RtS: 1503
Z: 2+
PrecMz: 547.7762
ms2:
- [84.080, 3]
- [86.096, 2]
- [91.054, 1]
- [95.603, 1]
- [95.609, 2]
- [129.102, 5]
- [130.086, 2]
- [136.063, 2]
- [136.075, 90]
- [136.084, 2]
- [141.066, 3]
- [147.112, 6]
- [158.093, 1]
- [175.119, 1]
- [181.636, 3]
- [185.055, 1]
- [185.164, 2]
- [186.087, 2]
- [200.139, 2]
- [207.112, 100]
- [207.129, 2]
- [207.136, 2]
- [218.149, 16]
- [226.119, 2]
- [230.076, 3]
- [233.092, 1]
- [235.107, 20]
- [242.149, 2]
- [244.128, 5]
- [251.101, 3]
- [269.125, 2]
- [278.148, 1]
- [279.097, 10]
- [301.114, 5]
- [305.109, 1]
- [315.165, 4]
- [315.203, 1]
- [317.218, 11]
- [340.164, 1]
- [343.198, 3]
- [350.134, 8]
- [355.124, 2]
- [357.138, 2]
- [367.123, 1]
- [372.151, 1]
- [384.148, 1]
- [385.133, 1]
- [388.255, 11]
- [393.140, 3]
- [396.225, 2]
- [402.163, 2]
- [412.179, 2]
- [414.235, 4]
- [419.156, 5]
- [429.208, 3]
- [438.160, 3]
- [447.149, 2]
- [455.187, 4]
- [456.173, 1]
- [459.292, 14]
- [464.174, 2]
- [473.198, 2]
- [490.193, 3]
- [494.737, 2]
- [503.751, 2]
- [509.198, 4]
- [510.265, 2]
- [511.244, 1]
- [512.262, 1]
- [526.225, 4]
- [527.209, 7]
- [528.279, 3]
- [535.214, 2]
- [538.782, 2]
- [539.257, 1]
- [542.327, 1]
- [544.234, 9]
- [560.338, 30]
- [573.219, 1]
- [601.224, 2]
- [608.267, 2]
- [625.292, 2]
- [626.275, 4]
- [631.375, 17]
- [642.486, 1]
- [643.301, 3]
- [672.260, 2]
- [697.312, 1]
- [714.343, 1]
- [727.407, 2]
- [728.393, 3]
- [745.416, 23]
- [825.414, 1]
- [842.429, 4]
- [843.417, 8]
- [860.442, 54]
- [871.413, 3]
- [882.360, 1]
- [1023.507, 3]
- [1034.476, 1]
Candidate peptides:
1. AYDNAVSAVGK: 0.99
Mods: none
Theoretical neutral mass: 1093.5404 Da
Mass error: -2.3 ppm
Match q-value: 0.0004
Precursor neutral mass: 1093.538 Da
Termini: one end was not made by the enzyme
Order taken from the database: V6-G10
Explained peaks: 147.112 = y1 +K | 560.338 = y6 | 631.375 = y7 +A | 745.416 = y8 +N | 860.442 = y9 +D | 1023.507 = y10 +Y | 512.262 = y10^2+ | 235.107 = b2 +AY | 350.134 = b3 +D | 464.174 = b4 +N | 535.214 = b5 +A | 129.102 = y1-H2O | 130.086 = y1-NH3 | 542.327 = y6-H2O | 727.407 = y8-H2O | 728.393 = y8-NH3 | 842.429 = y9-H2O | 843.417 = y9-NH3 | 447.149 = b4-NH3 | 207.112 = a2 | 539.257 = precursor-NH3^2+ | 158.093 = NA-CO internal | 186.087 = NA internal | 230.076 = DN internal | 251.101 = YD-CO internal | 279.097 = YD internal | 301.114 = DNA internal | 315.165 = SAVG internal | 393.140 = YDN internal | 84.080 = imm. K-NH3 | 136.075 = imm. Y

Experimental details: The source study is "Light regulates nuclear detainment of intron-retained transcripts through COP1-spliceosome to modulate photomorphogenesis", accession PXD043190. Species sampled: Arabidopsis thaliana. Proteolysis: trypsin. Spectra were acquired by HCD fragmentation; the instrument was Orbitrap Fusion.